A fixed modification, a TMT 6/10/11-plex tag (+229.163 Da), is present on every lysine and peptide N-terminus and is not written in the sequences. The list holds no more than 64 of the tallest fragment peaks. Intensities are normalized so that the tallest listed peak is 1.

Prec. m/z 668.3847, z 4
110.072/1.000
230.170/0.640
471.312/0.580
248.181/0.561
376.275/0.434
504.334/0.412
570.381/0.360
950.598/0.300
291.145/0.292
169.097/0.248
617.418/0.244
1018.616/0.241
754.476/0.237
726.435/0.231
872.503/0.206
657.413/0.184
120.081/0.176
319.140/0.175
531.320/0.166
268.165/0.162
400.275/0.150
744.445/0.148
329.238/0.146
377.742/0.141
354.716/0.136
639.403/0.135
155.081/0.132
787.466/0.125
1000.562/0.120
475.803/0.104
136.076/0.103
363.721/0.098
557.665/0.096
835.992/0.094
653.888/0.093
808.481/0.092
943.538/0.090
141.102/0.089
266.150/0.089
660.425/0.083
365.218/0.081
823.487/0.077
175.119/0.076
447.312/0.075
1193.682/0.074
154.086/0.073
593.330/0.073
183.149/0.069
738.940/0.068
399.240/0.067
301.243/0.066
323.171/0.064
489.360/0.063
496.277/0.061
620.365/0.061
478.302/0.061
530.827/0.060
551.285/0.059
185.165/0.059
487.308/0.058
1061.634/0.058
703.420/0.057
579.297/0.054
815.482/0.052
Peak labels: 376.275 y(1) +K | 504.334 y(2) +Q | 617.418 y(3) +I | 754.476 y(4) +H | 377.742 y(4)^2+ | 950.598 y(6) +PV | 475.803 y(6)^2+ | 1193.682 y(8) +DQ | 653.888 y(9)^2+ +L | 703.420 y(10)^2+ +V | 738.940 y(11)^2+ +A | 787.466 y(12)^2+ +P | 835.992 y(13)^2+ +P | 557.665 y(13)^3+ | 329.238 b(1) +V | 400.275 b(2) +A | 471.312 b(3) +A | 570.381 b(4) +V | 657.413 b(5) +S | 744.445 b(6) +S | 815.482 b(7) +A | 872.503 b(8) +G | 943.538 b(9) +A | 1000.562 b(10) +G | 487.308 y(2)-NH3 | 1061.634 y(7)-NH3 | 531.320 y(7)-NH3^2+ | 639.403 b(5)-H2O | 726.435 b(6)-H2O | 301.243 a(1) | 141.102 int. PA-CO | 155.081 int. GP | 169.097 int. PA | 266.150 int. PPA | 268.165 int. PAV | 323.171 int. AGPP | 365.218 int. PPAV | 478.302 int. PPAVL | 496.277 int. PAVLD | 593.330 int. PPAVLD | 110.072 immonium H | 230.170 intact tag
Proposed peptide: VAAVSSAGAGPPAVLDQPVHIQK [99%]
Mods: only the fixed ones
Chemical formula: C114[13C]8H202N30[15N]2O34
Theoretical neutral mass: 2669.5270 Da
Mass error: -6.5 ppm
Cleavages seen: 20 of 22
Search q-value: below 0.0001

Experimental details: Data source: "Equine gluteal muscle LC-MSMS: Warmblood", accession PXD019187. The material is from Equus caballus. The study asks which molecular changes drive myofibrillar myopathy (MFM) in Warmblood horses. Gluteus medius biopsies from 5 MFM and 4 control Warmblood horses were profiled by TMT10 quantitative proteomics alongside a separate mRNA-seq dataset. Sample conditions: strain: Warmblood; material: gluteus medius muscle; mixed groups: myofibrillar myopathy and control horses in one TMT10 set; extract: RIPA buffer protein extract, tryptic peptides. Protein digestion was performed with trypsin. The experiment used Q Exactive HF as its mass spectrometer.